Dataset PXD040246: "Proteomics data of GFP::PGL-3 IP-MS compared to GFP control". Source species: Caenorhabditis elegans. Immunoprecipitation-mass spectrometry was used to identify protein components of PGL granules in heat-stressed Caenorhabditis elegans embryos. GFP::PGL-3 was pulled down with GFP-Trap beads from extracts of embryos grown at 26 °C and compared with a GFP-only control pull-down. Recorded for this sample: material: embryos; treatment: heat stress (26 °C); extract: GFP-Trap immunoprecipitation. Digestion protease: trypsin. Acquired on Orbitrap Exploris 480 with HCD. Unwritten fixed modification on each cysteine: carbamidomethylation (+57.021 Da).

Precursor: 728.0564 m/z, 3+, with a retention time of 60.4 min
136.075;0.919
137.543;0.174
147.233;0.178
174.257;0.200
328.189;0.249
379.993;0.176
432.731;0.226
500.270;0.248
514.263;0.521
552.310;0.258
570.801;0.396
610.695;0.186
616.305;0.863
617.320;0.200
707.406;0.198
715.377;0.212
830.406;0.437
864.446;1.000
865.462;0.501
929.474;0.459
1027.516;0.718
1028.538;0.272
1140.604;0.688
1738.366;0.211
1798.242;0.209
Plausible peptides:
- N[Deamidated]GRPLPVEYLLVDVPAGM[Oxidation]PK: medium
Neutral mass: 2181.147 Da
Ion assignments: Imm-Y 136.075, b8^2+ 432.731, b9^2+ 514.263, y6-64 552.310, b10^2+ 570.801, y6 616.305, y7 715.377, y8 830.406, b8 864.446, y9 929.474, b9 1027.516, b10 1140.604